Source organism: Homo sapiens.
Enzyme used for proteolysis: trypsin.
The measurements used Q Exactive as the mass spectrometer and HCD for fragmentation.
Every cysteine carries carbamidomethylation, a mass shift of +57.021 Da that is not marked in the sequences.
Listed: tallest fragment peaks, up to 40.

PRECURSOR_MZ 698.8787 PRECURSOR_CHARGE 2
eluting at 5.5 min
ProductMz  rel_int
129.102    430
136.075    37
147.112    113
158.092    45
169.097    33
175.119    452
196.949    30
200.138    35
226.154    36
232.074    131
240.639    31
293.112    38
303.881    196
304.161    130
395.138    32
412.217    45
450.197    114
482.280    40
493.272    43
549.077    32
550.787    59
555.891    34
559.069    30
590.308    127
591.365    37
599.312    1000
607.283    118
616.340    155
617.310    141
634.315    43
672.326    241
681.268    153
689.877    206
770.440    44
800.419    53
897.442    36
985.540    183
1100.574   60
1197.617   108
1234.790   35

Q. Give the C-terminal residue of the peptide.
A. Arginine, R.

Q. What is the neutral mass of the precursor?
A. By the relation M = (m/z − 1.00728) × 2, M is 1395.743 Da.

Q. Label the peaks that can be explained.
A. 158.092 y(1)-NH3 | 169.097 internal PA | 175.119 y(1) | 200.138 b(2) | 226.154 internal KP | 304.161 y(2) | 412.217 b(4) | 493.272 y(9)^2 | 550.787 y(10)^2 | 590.308 y(11)-H2O^2 | 599.312 y(11)^2 | 672.326 y(6) | 689.877 prec-H2O^2 | 800.419 y(7) | 985.540 y(9) | 1100.574 y(10) | 1197.617 y(11)

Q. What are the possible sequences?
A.
- AKPN(+0.98)GKKPAAEER - 99%

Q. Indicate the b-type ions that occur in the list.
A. b2 and b4.

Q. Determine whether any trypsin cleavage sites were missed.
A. 1; cleavage was missed after K6.

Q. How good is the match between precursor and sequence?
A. Theoretical m/z 698.8808; mass error -3.0 ppm.

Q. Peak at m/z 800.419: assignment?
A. The signal at m/z 800.419 corresponds to y(7), namely the last 7 residues (KPAAEER), charge 1+.